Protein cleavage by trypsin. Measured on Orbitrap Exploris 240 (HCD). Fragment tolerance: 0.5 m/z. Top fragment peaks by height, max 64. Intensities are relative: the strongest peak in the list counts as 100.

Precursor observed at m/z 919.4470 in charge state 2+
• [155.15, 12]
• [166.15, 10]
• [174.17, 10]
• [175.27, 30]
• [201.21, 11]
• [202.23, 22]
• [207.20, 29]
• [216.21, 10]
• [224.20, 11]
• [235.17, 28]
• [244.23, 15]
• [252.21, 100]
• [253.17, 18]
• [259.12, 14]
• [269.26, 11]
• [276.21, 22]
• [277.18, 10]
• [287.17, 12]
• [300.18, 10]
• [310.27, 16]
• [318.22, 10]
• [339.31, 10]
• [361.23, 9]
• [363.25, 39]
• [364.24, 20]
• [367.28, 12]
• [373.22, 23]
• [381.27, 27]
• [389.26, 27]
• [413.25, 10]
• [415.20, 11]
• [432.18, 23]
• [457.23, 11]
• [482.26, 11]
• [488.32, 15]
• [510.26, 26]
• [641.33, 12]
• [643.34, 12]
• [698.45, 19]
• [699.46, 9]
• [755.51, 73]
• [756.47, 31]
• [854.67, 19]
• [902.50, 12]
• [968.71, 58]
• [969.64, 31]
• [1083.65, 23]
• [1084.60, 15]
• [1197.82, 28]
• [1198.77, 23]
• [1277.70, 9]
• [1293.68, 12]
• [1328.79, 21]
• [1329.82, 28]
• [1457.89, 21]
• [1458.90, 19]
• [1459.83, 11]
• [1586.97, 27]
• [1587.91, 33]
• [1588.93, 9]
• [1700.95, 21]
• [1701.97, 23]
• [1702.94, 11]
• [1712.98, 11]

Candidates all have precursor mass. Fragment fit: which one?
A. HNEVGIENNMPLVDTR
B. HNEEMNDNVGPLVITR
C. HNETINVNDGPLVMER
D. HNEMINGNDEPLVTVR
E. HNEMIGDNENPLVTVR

B, which is HNEEMNDNVGPLVITR. Match counts for b and y ions: 7 for A, 18 for B, 7 for C, 6 for D and 6 for E.

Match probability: 0.99
Ions assigned: {"y1 +R": 175.27, "y2 +T": 276.21, "y3 +I": 389.26, "y4 +V": 488.32, "y6 +PL": 698.45, "y8 +VG": 854.67, "y9 +N": 968.71, "y11 +ND": 1197.82, "y12 +M": 1328.79, "y13 +E": 1457.89, "y14 +E": 1586.97, "y15 +N": 1700.95, "b2 +HN": 252.21, "b3 +E": 381.27, "b4 +E": 510.26, "b5 +M": 641.33, "b2-NH3": 235.17, "b3-H2O": 363.25, "a2": 224.20, "a4": 482.26, "y7 or b6": 755.51, "y10 or b9": 1083.65, "y6 isotope": 699.46, "y9 isotope": 969.64, "y11 isotope": 1198.77, "y13 isotope": 1458.90, "y14 isotope": 1587.91, "y15 isotope": 1701.97}